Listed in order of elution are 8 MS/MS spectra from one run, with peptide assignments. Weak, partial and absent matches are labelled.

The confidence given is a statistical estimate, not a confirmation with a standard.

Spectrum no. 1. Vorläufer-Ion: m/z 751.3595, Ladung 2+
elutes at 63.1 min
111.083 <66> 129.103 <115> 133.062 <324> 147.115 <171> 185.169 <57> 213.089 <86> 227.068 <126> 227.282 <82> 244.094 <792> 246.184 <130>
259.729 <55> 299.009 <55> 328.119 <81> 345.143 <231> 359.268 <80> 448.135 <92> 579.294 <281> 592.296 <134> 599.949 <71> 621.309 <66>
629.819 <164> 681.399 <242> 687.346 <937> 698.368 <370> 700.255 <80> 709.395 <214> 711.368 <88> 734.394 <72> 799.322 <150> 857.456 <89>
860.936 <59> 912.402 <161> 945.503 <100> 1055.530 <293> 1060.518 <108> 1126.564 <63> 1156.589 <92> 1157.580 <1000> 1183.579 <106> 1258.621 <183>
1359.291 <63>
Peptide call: DQTPDENDQ[Deamidated]VIVK (confidence 50%) or DQTPDEN[Deamidated]DQVIVK (confidence 40%)
Positional isomers that this scan does not fully resolve.
Interpreted peaks (first sequence): 129.10 y1-H2O; 147.12 y1; 213.09 internal-PD; 227.07 b2-NH3; 244.09 b2; 246.18 y2; 328.12 b3-NH3; 345.14 b3; 359.27 y3; 579.29 y10 2+; 621.31 y11-NH3 2+; 629.82 y11 2+; 945.50 y8; 1060.52 y9; 1157.58 y10; 1258.62 y11

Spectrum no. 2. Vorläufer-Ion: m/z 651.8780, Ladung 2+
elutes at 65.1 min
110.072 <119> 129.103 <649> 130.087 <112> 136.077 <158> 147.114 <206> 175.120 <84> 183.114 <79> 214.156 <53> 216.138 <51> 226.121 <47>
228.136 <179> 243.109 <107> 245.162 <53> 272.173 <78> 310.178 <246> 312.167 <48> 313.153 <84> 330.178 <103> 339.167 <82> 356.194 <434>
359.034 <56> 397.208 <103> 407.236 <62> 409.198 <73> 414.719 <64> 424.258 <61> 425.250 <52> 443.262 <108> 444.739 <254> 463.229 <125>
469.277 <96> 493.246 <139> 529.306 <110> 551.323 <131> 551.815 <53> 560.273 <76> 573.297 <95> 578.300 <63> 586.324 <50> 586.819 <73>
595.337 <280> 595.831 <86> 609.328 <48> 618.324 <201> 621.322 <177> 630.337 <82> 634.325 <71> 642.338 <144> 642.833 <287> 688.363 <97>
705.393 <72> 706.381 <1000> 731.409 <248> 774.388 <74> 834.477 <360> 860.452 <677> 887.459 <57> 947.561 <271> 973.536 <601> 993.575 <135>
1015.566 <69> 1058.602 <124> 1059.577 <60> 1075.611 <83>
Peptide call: LNQLKPGLQ[Deamidated]YK (confidence 90%)
Calculated mass: 1301.7343 Da
Error: +5.5 ppm
Cleavages seen: 8 of 10
Interpreted peaks: 129.10 y1-H2O; 130.09 y1-NH3; 136.08 Y immonium; 147.11 y1; 228.14 b2; 310.18 y2; 339.17 b3-NH3; 356.19 b3; 397.21 internal-PGLQ[Deamidated]; 424.26 b8-NH3 2+; 469.28 b4; 560.27 internal-PGLQ[Deamidated]Y; 586.82 y10-NH3 2+; 595.34 y10 2+; 609.33 y5; 706.38 y6; 834.48 y7; 947.56 y8; 993.58 b9; 1058.60 y9-NH3; 1075.61 y9

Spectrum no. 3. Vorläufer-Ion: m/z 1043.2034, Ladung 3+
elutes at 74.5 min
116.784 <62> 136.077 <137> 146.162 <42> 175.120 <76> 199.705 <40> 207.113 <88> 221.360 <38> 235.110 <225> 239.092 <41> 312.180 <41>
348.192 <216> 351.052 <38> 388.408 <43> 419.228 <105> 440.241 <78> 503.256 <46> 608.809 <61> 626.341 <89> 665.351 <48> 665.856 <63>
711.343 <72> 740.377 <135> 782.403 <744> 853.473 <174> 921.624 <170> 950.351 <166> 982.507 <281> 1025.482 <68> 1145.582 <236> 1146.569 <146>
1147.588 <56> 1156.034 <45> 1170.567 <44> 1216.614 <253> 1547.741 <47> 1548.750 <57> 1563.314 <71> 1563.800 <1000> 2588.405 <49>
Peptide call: VVC[Carbamidomethyl]MASLEVYVRRGYIAYELN[Deamidated]SLQHR (confidence 35%) or VVC[Carbamidomethyl]MASLEVYVRRGYIAYELNSLQHR via the M+1 peak (confidence 20%)
The extra dalton could be deamidation or an isotope peak.
Interpreted peaks (first sequence): 136.08 Y immonium; 175.12 y1; 312.18 y2; 348.19 internal-YIA; 440.24 y3; 782.40 b13 2+; 1547.74 y13-NH3; 1548.75 y13-NH3 iso1; 1563.80 b13

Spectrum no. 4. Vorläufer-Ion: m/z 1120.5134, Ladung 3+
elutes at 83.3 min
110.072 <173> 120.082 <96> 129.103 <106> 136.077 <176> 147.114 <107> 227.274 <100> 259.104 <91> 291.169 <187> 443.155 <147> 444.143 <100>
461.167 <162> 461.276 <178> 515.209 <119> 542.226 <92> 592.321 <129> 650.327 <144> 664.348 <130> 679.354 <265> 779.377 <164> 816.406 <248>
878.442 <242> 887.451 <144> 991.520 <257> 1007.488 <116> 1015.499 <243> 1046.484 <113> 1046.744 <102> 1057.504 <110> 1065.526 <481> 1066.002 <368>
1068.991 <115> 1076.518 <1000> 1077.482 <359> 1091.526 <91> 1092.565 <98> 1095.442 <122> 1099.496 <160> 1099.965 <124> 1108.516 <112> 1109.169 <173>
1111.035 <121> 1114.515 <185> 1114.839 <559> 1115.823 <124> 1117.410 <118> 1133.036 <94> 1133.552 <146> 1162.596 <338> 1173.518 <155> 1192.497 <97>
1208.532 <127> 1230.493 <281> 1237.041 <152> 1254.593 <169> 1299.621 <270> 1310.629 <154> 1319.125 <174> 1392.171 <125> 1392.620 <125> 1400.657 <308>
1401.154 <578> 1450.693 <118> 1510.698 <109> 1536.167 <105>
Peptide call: SGNSDVYENEIPGGQYTNLHFQAHSMGLGSK with a sodium ion in place of a proton (+21.982 Da) (unlocalised) (confidence 90%)
Interpreted peaks: 110.07 H immonium; 120.08 F immonium; 129.10 y1-H2O; 136.08 Y immonium; 147.11 y1; 259.10 b3; 291.17 y3; 443.16 b5-H2O; 444.14 b5-NH3; 461.17 b5; 461.28 y5; 542.23 b6-H2O; 592.32 y6; 650.33 y12 2+; 679.35 y7; 816.41 y8; 887.45 y9; 1015.50 y10; 1065.53 y20 2+; 1099.50 b20 2+; 1114.52 p-H2O 3+; 1114.84 p-NH3 3+; 1117.41 b10; 1162.60 y11; 1230.49 b11; 1237.04 b22 2+; 1254.59 y23 2+; 1299.62 y12; 1310.63 y24-NH3 2+; 1319.13 y24 2+; 1400.66 y25 2+; 1401.15 y25 2+ iso1

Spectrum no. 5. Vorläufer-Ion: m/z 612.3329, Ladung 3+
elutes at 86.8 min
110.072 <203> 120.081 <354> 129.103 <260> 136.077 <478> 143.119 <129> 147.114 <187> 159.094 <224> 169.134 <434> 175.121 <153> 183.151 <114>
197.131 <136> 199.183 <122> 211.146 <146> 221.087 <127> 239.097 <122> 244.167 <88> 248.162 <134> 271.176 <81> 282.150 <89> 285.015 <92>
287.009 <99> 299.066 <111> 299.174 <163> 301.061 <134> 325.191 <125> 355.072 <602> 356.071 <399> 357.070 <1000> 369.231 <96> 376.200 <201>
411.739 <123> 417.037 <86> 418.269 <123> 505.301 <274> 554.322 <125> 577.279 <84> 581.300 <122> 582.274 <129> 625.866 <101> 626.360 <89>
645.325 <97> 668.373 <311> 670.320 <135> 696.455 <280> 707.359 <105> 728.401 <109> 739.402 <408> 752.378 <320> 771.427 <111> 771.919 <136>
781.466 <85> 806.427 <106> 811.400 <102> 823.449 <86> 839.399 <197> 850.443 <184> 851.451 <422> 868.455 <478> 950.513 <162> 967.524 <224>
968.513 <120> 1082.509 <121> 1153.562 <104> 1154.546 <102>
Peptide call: [Carbamidomethyl]-QLYHLGVVEAYSGLTK (confidence 30%) or QLYH[Carbamidomethyl]LGVVEAYSGLTK (confidence 25%)
Positional isomers that this scan does not fully resolve.
Interpreted peaks (first sequence): 110.07 H immonium; 129.10 y1-H2O; 136.08 Y immonium; 147.11 y1; 248.16 y2; 271.18 a2; 282.15 b2-NH3; 299.17 b2; 376.20 b6-H2O 2+; 418.27 y4; 505.30 y5; 582.27 b4-NH3; 668.37 y6; 739.40 y7; 752.38 b6-NH3; 850.44 y8-H2O; 851.45 b7-NH3; 868.46 y8; 950.51 b8-NH3

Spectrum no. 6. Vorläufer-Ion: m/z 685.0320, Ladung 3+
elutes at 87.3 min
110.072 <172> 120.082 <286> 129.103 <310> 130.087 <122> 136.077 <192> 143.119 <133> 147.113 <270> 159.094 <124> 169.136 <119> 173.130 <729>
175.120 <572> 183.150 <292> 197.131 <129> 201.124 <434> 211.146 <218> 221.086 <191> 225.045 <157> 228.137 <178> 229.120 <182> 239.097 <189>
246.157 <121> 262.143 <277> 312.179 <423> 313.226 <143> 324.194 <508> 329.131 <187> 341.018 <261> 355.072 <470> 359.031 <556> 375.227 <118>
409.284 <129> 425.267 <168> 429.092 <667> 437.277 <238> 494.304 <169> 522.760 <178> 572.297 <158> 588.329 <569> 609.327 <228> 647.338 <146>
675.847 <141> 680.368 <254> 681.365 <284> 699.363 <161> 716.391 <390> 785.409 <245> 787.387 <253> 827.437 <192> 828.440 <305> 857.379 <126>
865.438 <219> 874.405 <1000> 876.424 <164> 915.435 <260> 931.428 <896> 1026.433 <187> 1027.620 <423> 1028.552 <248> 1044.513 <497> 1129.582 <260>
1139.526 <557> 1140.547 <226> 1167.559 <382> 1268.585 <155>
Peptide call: IPLSQEE[Methyl]ITLQGHAFEAR (confidence 20%) or IPLSQE[Methyl]EITLQGHAFEAR (confidence 20%)
Positional isomers that this scan does not fully resolve.
Interpreted peaks (first sequence): 110.07 H immonium; 120.08 F immonium; 175.12 y1; 183.15 a2; 211.15 b2; 246.16 y2; 647.34 y17 3+; 787.39 y7; 865.44 y15 2+; 1129.58 y10

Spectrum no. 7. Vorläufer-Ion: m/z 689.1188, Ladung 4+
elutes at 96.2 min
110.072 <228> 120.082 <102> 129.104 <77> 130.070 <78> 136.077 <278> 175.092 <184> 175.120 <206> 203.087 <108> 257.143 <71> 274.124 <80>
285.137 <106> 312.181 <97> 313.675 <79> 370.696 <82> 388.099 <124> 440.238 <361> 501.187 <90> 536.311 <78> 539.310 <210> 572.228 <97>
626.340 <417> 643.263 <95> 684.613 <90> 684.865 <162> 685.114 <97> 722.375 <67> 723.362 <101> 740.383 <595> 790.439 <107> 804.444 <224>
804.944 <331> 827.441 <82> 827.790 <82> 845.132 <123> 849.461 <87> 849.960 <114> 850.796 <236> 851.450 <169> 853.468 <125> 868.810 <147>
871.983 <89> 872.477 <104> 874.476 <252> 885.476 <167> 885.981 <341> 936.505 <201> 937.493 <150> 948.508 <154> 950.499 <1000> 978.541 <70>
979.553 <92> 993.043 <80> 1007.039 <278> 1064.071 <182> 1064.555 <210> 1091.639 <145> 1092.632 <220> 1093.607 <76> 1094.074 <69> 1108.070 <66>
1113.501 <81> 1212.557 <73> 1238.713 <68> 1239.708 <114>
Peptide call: MAALEVYVRRAYIAYELNSVQHR via the M+1 peak (confidence 99%)
Calculated mass: 2751.4279 Da
Cleavages seen: 12 of 22
Interpreted peaks: 110.07 H immonium; 136.08 Y immonium; 175.09 a2; 175.12 y1; 203.09 b2; 274.12 b3; 312.18 y2; 313.68 y5 2+; 370.70 y6 2+; 440.24 y3; 539.31 y4; 626.34 y5; 684.61 p-NH3 4+; 684.87 p-NH3 4+ iso1; 685.11 p-NH3 4+ iso2; 722.38 y6-H2O; 723.36 y6-NH3; 740.38 y6; 804.44 b14 2+; 804.94 b14 2+ iso1; 850.80 y21 3+; 851.45 y14-H2O 2+; 853.47 y7; 874.48 y22 3+; 885.98 b15 2+; 950.50 b16 2+; 1007.04 b17 2+; 1064.07 b18 2+

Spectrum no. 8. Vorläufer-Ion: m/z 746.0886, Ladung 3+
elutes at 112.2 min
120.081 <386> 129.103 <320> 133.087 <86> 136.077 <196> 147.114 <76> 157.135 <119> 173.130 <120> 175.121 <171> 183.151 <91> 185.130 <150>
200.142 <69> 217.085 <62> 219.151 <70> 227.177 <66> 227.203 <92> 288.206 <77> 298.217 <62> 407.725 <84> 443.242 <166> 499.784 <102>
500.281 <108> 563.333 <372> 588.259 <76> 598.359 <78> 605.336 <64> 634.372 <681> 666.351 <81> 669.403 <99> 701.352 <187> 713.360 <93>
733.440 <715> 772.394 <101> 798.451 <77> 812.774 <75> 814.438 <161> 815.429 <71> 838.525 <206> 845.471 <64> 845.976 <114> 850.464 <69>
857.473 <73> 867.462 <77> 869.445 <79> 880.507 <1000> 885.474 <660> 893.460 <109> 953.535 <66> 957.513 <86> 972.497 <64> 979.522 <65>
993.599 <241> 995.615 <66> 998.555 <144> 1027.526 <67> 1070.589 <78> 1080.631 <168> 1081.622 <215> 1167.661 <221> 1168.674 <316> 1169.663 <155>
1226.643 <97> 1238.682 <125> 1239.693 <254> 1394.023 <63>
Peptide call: SEKNQ[Deamidated]LLAIASSLFVAFQLR (confidence 50%) or SEKN[Deamidated]QLLAIASSLFVAFQLR (confidence 50%)
Positional isomers that this scan does not fully resolve.
Interpreted peaks (first sequence): 120.08 F immonium; 157.14 internal-LA-CO; 175.12 y1; 185.13 internal-LA; 217.09 b2; 227.18 internal-LL; 288.21 y2; 298.22 internal-LLA; 407.73 b7 2+; 443.24 b8 2+; 499.78 b9 2+; 500.28 b9 2+ iso1; 563.33 y4; 588.26 b5; 634.37 y5; 701.35 b6; 733.44 y6; 814.44 b7; 867.46 b8-H2O; 880.51 y7; 885.47 b8; 993.60 y8; 998.56 b9; 1080.63 y9; 1167.66 y10; 1168.67 y10 iso1; 1226.64 b12-NH3; 1238.68 y11

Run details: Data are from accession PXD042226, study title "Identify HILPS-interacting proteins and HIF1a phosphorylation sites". Sample species: Homo sapiens. Sample details: material: RNA pull-down eluate; treatment: bait: biotinylated sense HILPS RNA. The proteins had been digested by trypsin. Instrument and fragmentation method: Q Exactive, HCD.